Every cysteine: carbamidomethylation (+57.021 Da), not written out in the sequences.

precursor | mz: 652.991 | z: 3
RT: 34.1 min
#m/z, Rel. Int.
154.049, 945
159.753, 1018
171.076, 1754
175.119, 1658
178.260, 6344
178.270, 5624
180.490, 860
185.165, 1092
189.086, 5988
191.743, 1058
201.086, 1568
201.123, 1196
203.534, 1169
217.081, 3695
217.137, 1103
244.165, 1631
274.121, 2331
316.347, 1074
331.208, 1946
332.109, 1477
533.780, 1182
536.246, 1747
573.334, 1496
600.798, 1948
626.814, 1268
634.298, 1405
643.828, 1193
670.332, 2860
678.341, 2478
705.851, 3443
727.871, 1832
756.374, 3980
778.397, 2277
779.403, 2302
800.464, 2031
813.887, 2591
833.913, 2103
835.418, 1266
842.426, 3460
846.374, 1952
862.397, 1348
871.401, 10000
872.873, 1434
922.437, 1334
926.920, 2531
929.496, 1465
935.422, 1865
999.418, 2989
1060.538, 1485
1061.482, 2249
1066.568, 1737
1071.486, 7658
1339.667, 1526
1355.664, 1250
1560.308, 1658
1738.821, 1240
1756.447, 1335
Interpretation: ICQTVGVKPGAPDEAVCR
Reliability: 99%
Calculated monoisotopic mass: 1955.9557 Da
Matched intensity: 24%
Cleavages seen: 9 of 17
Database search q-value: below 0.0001
From protein: Tubulin-specific chaperone D (TBCD, A0A096NTQ7)
Protein positions: 825-842
Measured neutral mass: 1955.951 Da
Explained peaks: 1071.49 [y10], 842.43 [y16++], 678.34 [y13++], 274.12 [b2], 778.40 [y15++], 833.91 [y16-NH3++], 846.37 [y7], 727.87 [y14++], 536.25 [y10++], 175.12 [y1], 634.30 [y5], 922.44 [y17++], 1355.66 [y13]

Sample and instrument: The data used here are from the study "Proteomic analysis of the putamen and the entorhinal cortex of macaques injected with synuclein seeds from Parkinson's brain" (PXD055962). Sample conditions: organism: Papio (baboon). The sample was digested using trypsin. Instrument: Orbitrap Fusion Lumos; fragmentation: HCD.